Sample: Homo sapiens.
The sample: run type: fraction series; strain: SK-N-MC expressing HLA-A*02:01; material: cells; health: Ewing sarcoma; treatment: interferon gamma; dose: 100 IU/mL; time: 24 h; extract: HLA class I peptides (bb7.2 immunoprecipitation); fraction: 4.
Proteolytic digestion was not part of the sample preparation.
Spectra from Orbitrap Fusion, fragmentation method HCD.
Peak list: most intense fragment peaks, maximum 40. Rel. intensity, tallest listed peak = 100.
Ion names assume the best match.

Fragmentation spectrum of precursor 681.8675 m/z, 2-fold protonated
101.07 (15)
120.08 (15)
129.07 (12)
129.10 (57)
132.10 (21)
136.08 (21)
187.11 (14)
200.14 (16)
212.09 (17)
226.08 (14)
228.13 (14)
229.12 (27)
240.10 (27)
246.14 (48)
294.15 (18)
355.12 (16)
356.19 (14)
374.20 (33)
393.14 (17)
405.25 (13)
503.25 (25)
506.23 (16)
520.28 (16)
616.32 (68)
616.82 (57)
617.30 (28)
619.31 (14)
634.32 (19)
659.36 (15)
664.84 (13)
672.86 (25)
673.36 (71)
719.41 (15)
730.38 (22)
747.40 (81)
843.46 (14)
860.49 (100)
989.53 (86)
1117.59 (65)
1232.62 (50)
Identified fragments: 101.07 imm(Q) | 132.10 y1 | 136.08 imm(Y) | 228.13 y2-H2O | 229.12 y2-NH3 | 246.14 y2 | 356.19 y3-H2O | 374.20 y3 | 393.14 internal YDN | 405.25 b3 | 503.25 y4 | 506.23 internal LYDN | 520.28 b4 | 634.32 b5 | 672.86 p-H2O^2+ | 673.36 p-NH3^2+ | 719.41 a6 | 730.38 b6-NH3 | 747.40 b6 | 843.46 y7 | 860.49 b7 | 989.53 b8 | 1117.59 b9
Leading candidate: KLYDNLLEQNL (confidence 99%)
Elemental formula: C61H99N15O20
Monoisotopic mass: 1361.7191 Da
Backbone bonds with an ion: 8 of 10
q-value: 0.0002
Protein: 26S proteasome non-ATPase regulatory subunit 11 (PSMD11, O00231)
Protein's organism: Homo sapiens
Precursor neutral mass: 1361.720 Da